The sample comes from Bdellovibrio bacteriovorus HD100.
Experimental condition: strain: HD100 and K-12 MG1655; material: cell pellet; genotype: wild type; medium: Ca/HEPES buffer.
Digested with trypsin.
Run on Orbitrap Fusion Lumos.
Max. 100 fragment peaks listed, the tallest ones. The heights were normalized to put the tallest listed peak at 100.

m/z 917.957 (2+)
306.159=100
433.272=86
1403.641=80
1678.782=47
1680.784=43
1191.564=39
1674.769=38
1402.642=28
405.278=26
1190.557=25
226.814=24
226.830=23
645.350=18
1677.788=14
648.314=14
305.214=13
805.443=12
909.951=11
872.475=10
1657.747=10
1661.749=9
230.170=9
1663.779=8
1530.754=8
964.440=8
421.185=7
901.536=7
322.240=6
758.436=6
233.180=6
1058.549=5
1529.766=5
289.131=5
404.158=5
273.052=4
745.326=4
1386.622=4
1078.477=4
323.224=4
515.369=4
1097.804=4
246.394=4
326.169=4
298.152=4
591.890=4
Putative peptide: [TMTpro]-QPDLNWENLDMR (99%)
Molecular formula: C73[13C]7H124N20[15N]2O25S | Calculated mass: 1833.9004 Da | Cleavages seen: 8 of 11 | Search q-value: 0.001 | Protein match: Alpha-amylase (malA, Q6MKU9) | Position in protein: 170-181 | Species: Bdellovibrio bacteriovorus
Peak annotations:
m/z 289.13: y2-NH3
m/z 305.21: tag ion
m/z 306.16: y2
m/z 326.17: internal PDL
m/z 404.16: y3-NH3
m/z 405.28: a1
m/z 421.19: y3
m/z 433.27: b1
m/z 645.35: b3
m/z 648.31: y5
m/z 758.44: b4
m/z 872.48: b5
m/z 1058.55: b6
m/z 1190.56: y9
m/z 1402.64: y11
m/z 1529.77: b10